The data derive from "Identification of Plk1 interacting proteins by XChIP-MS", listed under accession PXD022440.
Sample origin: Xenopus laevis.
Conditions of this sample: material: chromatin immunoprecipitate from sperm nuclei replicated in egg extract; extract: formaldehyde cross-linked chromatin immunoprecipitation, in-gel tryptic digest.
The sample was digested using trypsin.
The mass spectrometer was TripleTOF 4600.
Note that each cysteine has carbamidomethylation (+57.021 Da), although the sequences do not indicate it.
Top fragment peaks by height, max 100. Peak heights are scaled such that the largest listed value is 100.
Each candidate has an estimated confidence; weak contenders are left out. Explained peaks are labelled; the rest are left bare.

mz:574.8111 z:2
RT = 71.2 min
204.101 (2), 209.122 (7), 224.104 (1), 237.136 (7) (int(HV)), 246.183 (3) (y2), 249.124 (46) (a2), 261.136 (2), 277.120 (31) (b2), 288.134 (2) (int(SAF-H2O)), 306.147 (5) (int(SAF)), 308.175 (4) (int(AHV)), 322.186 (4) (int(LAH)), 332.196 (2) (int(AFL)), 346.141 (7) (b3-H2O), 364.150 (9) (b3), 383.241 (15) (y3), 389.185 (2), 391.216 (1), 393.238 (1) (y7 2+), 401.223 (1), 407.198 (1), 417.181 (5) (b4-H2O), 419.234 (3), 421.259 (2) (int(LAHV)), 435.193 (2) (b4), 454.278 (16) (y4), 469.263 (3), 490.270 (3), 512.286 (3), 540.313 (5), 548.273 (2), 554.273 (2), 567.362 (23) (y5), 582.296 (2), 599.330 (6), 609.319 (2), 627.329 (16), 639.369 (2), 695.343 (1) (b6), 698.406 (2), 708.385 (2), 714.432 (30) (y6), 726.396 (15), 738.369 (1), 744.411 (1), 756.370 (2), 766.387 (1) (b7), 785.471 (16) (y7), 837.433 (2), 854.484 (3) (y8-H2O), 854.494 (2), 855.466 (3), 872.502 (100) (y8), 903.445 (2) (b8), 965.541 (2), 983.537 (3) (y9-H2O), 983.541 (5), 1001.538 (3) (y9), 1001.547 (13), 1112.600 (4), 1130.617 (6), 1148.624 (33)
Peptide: FESAFLAHVK, probability 99%
Formula: C55H81N13O14 | Calculated mass: 1147.6026 Da | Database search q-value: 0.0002 | Measured neutral mass: 1147.608 Da | Order not shown by the fragments: V9-K10